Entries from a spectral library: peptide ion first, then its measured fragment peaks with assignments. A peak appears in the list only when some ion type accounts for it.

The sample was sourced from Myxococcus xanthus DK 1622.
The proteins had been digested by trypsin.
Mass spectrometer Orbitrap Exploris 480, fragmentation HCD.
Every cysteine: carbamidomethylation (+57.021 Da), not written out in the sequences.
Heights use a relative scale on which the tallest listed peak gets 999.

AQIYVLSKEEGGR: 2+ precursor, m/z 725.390
1) 875.457 [999] y8
2) 1137.588 [907] y10
3) 762.374 [790] y7
4) 313.187 [677] b3
5) 974.526 [676] y9
6) 1250.673 [446] y11
7) 625.840 [418] y11^2+
8) 569.298 [369] y10^2+
9) 476.250 [279] b4
10) 675.341 [205] y6
11) 547.241 [195] y5
12) 575.319 [193] b5
13) 716.872 [167] precursor-17^2+
14) 289.161 [154] y3
15) 418.204 [145] y4
16) 277.155 [121] int. IY
17) 376.223 [109] int. IYV
18) 487.768 [100] y9^2+
19) 448.255 [85] a4
20) 681.361 [68] y12-17^2+
21) 689.871 [67] y12^2+
22) 438.232 [52] y8^2+
23) 263.139 [50] int. YV
24) 1161.619 [47] b10
25) 688.407 [47] b6
26) 858.430 [40] y8-17
27) 558.294 [38] b5-17
28) 1032.572 [33] b9
29) 1120.571 [28] y10-17
30) 296.160 [28] b3-17
31) 658.321 [28] y6-17
32) 744.363 [28] y7-18
33) 857.455 [24] y8-18
34) 405.213 [22] int. QIY
35) 680.859 [19] y12-18^2+
36) 745.351 [19] y7-17
37) 459.227 [19] b4-17
Match probability: 99%